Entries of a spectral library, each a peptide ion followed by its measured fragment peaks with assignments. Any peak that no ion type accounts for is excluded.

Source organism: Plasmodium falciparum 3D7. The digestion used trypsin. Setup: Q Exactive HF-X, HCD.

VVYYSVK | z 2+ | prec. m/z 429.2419
72.082; 100 (V immonium)
84.082; 43 (K-NH3 immonium)
129.103; 35 (y(1)-H2O)
136.076; 38 (Y immonium)
147.113; 31 (y(1))
171.150; 63 (a(2))
246.181; 8 (y(2))
333.213; 13 (y(3))
496.281; 8 (y(4))
659.342; 22 (y(5))
Estimated probability: 99%

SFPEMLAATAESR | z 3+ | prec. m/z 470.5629
120.082; 81 (F immonium)
207.113; 100 (a(2))
262.152; 41 (y(2))
358.145; 21 (PEM internal)
391.196; 29 (y(3))
462.231; 27 (y(4))
563.279; 34 (y(5))
634.319; 28 (y(6))
687.340; 11 (y(7)-H2O)
705.352; 25 (y(7))
818.441; 17 (y(8))
949.475; 14 (y(9))
Estimated probability: 99%

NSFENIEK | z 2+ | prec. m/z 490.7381
84.081; 50 (K-NH3 immonium)
86.097; 74 (L/I immonium)
87.056; 30 (a(1))
120.081; 45 (F immonium)
129.103; 100 (y(1)-H2O)
147.113; 47 (y(1))
174.088; 36 (a(2))
202.082; 16 (b(2))
276.155; 16 (y(2))
391.161; 8 (FEN internal)
503.284; 12 (y(4))
614.315; 8 (y(5)-H2O)
632.327; 31 (y(5))
779.397; 21 (y(6))
866.418; 7 (y(7))
Estimated probability: 99%

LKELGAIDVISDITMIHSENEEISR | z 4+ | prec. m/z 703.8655
201.125; 18 (IS internal)
242.188; 15 (b(2))
243.135; 21 (EL internal)
300.155; 9 (ELG internal)
316.152; 12 (ISD internal)
417.199; 12 (SDIT internal)
420.746; 14 (b(8)(2+))
461.206; 7 (DITM internal)
550.751; 23 (y(9)(2+))
607.298; 11 (y(10)(2+))
612.371; 28 (b(6))
672.816; 13 (y(11)(2+))
723.340; 43 (y(12)(2+))
779.882; 27 (y(13)(2+))
840.487; 83 (b(8))
880.912; 80 (y(15)(2+))
939.555; 75 (b(9))
963.438; 72 (y(8))
1044.505; 5 (y(18)(2+))
1052.640; 8 (b(10))
1100.501; 100 (y(9))
1213.589; 30 (y(10))
1254.697; 7 (b(12))
1344.630; 18 (y(11))
Estimated probability: 99%